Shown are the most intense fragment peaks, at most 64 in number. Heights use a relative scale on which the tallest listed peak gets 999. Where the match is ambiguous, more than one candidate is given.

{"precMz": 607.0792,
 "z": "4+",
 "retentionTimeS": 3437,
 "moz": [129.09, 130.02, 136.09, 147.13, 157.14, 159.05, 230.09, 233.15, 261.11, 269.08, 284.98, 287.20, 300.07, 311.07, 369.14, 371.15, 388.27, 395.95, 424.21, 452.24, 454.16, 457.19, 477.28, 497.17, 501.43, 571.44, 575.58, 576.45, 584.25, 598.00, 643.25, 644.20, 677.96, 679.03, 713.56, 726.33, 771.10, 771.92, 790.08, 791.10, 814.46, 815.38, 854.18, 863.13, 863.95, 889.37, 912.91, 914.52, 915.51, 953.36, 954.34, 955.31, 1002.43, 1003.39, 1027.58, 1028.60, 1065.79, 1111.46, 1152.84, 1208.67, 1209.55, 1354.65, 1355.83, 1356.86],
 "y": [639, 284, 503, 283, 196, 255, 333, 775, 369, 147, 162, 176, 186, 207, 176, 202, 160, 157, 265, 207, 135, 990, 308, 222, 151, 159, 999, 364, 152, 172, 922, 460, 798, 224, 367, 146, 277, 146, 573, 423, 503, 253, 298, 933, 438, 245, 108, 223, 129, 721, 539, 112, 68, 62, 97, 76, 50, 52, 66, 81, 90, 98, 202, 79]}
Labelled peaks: 147.13 = y1 +K; 388.27 = y3 +LK; 914.52 = y8; 1027.58 = y9 +I; 1354.65 = y12 +PDD; 677.96 = y12^2; 713.56 = y13^2 +A; 771.10 = y14^2 +D; 814.46 = y15^2 +S; 863.13 = y16^2 +P; 912.91 = y17^2 +V; 790.08 = y23^3; 159.05 = b2 +GT; 129.09 = y1-H2O; 854.18 = y16-H2O^2; 497.17 = b6-H2O; 584.25 = b7-H2O; 287.20 = a4; 915.51 = y8 13C; 1028.60 = y9 13C
Top candidate: GTGVVTSVPSDAPDDIAALRDLKK, 0.99
Modifications: none
Formula: C104H177N29O37
Precursor mass error: +0.7 ppm
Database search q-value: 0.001
Observed mass: 2424.288 Da

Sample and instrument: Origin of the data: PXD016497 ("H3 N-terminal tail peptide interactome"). The sample material stems from Xenopus laevis. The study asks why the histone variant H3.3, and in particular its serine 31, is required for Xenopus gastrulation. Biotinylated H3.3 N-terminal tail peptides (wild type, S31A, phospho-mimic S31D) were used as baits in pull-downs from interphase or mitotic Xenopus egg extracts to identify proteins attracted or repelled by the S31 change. The sample: material: egg extract; extract: biotinylated H3.3 N-terminal tail peptide pull-down, streptavidin beads. The digest was prepared with trypsin. Instrument and fragmentation method: Orbitrap Fusion, HCD. Low-resolution MS/MS; allow 0.5 m/z on fragment masses.